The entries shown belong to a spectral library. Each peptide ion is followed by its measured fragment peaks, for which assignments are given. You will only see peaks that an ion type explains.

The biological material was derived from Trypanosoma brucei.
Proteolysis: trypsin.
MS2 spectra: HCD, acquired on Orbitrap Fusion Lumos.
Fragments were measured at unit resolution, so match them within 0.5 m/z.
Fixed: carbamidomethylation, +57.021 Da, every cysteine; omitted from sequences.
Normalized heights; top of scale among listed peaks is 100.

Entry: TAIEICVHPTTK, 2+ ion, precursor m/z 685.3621
(129.18 61) y1-H2O; (145.11 58) a2; (173.10 79) b2; (286.25 39) b3;
(397.22 30) b4-H2O; (415.27 32) b4; (446.35 100) y4; (447.31 25) y4 isotope;
(565.38 29) y5-H2O; (583.36 40) y5; (584.33 20) y5 isotope; (842.48 79) y7;
(843.49 28) y7 isotope; (955.60 67) y8; (956.56 29) y8 isotope; (1084.67 72) y9;
(1085.61 36) y9 isotope; (1197.71 23) y10
Confidence: confident

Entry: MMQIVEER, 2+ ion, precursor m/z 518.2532
(175.31 40) y1; (235.19 62) a2; (263.19 16) b2; (287.26 11) y2-NH3;
(304.29 59) y2; (373.24 10) b3-H2O; (391.25 36) b3; (433.35 31) y3;
(532.37 75) y4; (533.34 18) y4 isotope; (645.43 90) y5; (646.39 28) y5 isotope;
(755.53 15) y6-H2O; (773.52 100) y6; (774.51 41) y6 isotope; (904.54 37) y7;
(905.55 16) y7 isotope
Confidence: confident

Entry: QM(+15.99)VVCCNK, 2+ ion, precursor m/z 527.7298
(129.12 97) y1-H2O; (147.07 26) y1; (258.08 21) b2-H2O; (259.11 100) b2-NH3;
(261.19 28) y2; (276.10 21) b2; (358.16 44) b3-NH3; (421.23 45) y3;
(456.18 25) b4-H2O; (518.54 50) parent-H2O++; (581.24 90) y4; (582.20 26) y4 isotope;
(680.40 56) y5; (681.31 22) y5 isotope; (779.41 48) y6
Confidence: confident

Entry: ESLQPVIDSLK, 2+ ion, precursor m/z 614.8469
(129.15 22) y1-H2O; (147.14 21) y1; (199.13 27) b2-H2O; (217.17 17) b2;
(242.18 27) y2-H2O; (312.16 33) b3-H2O; (347.21 27) y3; (441.33 19) b4-NH3 or y8-H2O++;
(462.30 26) y4; (575.38 27) y5; (771.54 100) y7; (772.51 39) y7 isotope;
(882.54 19) b8
Confidence: confident

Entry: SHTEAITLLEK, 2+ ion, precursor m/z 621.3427
(129.18 21) y1-H2O; (147.16 20) y1; (197.15 18) a2; (225.18 100) b2;
(258.21 19) y2-H2O; (276.18 15) y2; (302.18 8) y5++; (326.23 14) b3;
(389.33 14) y3; (502.39 10) y4; (526.31 9) b5; (578.09 9) y10++;
(603.41 29) y5; (604.34 12) y5 isotope; (611.41 10) a6; (612.36 13) parent-H2O++;
(639.37 9) b6; (722.45 16) b7-H2O; (740.43 10) b7; (835.53 11) b8-H2O;
(916.60 13) y8; (1017.69 25) y9; (1018.68 15) y9 isotope
Confidence: confident